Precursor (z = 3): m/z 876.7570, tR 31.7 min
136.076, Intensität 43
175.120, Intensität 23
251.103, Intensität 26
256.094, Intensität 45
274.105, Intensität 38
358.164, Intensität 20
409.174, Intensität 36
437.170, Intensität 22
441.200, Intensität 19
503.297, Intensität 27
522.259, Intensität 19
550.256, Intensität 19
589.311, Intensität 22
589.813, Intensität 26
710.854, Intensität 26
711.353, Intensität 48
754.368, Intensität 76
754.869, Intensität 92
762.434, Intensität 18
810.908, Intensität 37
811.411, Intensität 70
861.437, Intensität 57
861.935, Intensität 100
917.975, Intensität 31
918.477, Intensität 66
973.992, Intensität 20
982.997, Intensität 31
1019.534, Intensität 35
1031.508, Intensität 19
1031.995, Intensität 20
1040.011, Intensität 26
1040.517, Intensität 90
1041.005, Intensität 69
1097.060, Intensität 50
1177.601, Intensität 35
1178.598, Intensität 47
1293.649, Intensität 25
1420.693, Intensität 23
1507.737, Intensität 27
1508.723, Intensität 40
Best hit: GTDYLDELTLSGADGTGAEMKTNIR (99%)
Calculated monoisotopic mass: 2627.2385 Da; Intensity explained: 73%; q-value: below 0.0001; Source protein: biotin carboxylase (C3Y92_14710, A0A4P6HSN2); Location: 436-460; Precursor neutral mass: 2627.249 Da
Ion assignments:
136.076, Intensität 43 imm(Y)
175.120, Intensität 23 y1
251.103, Intensität 26 unassigned
256.094, Intensität 45 b3-H2O
274.105, Intensität 38 b3
358.164, Intensität 20 internal-LDE
409.174, Intensität 36 a4
437.170, Intensität 22 b4
441.200, Intensität 19 unassigned
503.297, Intensität 27 y4
522.259, Intensität 19 a5
550.256, Intensität 19 b5
589.311, Intensität 22 y11++
589.813, Intensität 26 y11++ 13C
710.854, Intensität 26 y14++
711.353, Intensität 48 unassigned
754.368, Intensität 76 y15++
754.869, Intensität 92 y15++ 13C
762.434, Intensität 18 y6
810.908, Intensität 37 y16++
811.411, Intensität 70 y16++ 13C
861.437, Intensität 57 y17++
861.935, Intensität 100 y17++ 13C
917.975, Intensität 31 y18++
918.477, Intensität 66 y18++ 13C
973.992, Intensität 20 y19-NH3++
982.997, Intensität 31 unassigned
1019.534, Intensität 35 y9
1031.508, Intensität 19 y20-NH3++
1031.995, Intensität 20 unassigned
1040.011, Intensität 26 y20++
1040.517, Intensität 90 unassigned
1041.005, Intensität 69 unassigned
1097.060, Intensität 50 unassigned
1177.601, Intensität 35 y11
1178.598, Intensität 47 y11 13C
1293.649, Intensität 25 unassigned
1420.693, Intensität 23 y14
1507.737, Intensität 27 y15
1508.723, Intensität 40 unassigned

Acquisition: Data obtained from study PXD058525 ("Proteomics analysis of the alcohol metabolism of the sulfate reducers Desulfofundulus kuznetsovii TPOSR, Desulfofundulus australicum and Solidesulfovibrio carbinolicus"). Sample details: material: cells; genotype: wild type; treatment: electron donor: ethanol; dose: 20 mM; medium: sulfate basal medium with cobalt and vitamin B12; time: mid-exponential phase. Protease used: trypsin. The fragmentation method was HCD, and the measurements were made on Orbitrap Exploris 480.